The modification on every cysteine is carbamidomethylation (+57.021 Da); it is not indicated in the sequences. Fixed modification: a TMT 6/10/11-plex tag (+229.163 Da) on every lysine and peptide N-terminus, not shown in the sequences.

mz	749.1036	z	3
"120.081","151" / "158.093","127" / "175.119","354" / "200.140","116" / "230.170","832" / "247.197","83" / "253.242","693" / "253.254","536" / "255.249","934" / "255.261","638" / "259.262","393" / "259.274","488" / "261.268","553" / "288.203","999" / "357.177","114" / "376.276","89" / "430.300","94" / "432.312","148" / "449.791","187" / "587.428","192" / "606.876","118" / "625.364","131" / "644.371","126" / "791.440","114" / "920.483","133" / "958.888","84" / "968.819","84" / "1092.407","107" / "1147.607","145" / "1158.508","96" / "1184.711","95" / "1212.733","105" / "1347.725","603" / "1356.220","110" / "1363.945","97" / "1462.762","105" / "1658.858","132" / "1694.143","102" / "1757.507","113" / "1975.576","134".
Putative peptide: KPVN[+0.9840]SLNLEFLQDIR
Probability: 99%
Close rivals: none
Modifications: deamidation on N4
Molecular formula: C96[13C]8H171N23[15N]2O29
Calculated monoisotopic mass: 2244.2884 Da
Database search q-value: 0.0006
Organism: Mytilus galloprovincialis
Observed mass: 2244.289 Da
Peak annotations:
| m/z | ion |
|---|---|
| 175.119 | y_1 |
| 288.203 | y_2 |
| 644.371 | y_5 |
| 791.440 | y_6 |
| 920.483 | y_7 |
| 1147.607 | y_9 |
| 1347.725 | y_11 |
| 1462.762 | y_12 |
| 587.428 | b_1 |
| 449.791 | b_4(2+) |
| 1212.733 | b_7 |
| 606.876 | b_7(2+) |
| 158.093 | y_1-NH3 |
| 357.177 | internal-NLE |
| 120.081 | imm(F) |
| 230.170 | intact tag |

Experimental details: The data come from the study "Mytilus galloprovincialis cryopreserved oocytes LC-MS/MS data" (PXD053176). Sample species: Mytilus galloprovincialis. Experimental condition: material: oocytes; multiplexed conditions: seawater control, DMSO 1.5 M, ethylene glycol 1.5 M, each cryoprotectant with flash freezing or monitored slow freezing; fraction: 6. The digesting enzyme was trypsin. Spectra from LTQ Orbitrap Elite.